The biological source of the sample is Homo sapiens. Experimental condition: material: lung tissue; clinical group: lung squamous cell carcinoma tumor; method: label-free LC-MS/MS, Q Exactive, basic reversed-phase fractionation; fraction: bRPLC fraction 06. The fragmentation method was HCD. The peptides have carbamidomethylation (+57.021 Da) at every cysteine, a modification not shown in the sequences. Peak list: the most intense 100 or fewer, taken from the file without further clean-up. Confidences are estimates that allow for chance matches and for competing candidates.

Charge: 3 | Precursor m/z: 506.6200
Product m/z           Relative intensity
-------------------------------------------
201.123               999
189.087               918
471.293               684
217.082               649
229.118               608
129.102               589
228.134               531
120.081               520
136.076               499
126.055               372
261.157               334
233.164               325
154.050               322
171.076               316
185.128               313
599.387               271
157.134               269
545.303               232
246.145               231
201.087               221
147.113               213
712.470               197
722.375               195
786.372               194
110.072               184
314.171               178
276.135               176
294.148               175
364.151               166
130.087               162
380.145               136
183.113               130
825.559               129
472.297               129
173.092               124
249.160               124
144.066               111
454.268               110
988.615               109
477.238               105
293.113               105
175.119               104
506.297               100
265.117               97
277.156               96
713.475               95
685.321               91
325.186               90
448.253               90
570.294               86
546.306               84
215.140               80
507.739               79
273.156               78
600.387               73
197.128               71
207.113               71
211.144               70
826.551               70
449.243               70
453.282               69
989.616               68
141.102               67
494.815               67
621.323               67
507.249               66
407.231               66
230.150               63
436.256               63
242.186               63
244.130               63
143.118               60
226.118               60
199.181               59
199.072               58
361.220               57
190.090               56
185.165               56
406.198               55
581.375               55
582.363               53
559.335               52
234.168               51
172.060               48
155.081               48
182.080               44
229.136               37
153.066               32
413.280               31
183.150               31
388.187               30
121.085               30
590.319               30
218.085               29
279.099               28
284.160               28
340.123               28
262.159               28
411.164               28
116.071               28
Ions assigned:
- 147.113: y1
- 261.157: y2
- 471.293: y4
- 599.387: y5
- 712.470: y6
- 825.559: y7
- 413.280: y7++
- 988.615: y8
- 494.815: y8++
- 559.335: y9++
- 217.082: b2
- 129.102: y1-H2O
- 130.087: y1-NH3
- 244.130: y2-NH3
- 453.282: y4-H2O
- 454.268: y4-NH3
- 582.363: y5-NH3
- 199.072: b2-H2O
- 189.087: a2
- 314.171: int(ELA)
- 325.186: int(PLN)
- 364.151: int(AEY)
- 388.187: int(EYL-H2O)
- 406.198: int(EYL)
- 477.238: int(LAEY)
- 136.076: imm(Y)
- 190.090: a2 isotope
- 218.085: b2 isotope
- 262.159: y2 isotope
- 472.297: y4 isotope
- 600.387: y5 isotope
- 713.475: y6 isotope
- 989.616: y8 isotope
Candidate: SELAEYLIKPLNK
Conf.: 0.90
Other contenders: none
Mass error: -7.8 ppm
Bond coverage: 9 of 12
Protein's organism: Homo sapiens
Measured neutral mass: 1516.838 Da
Order taken from the database: S1-E2, L3-A4, P10-L11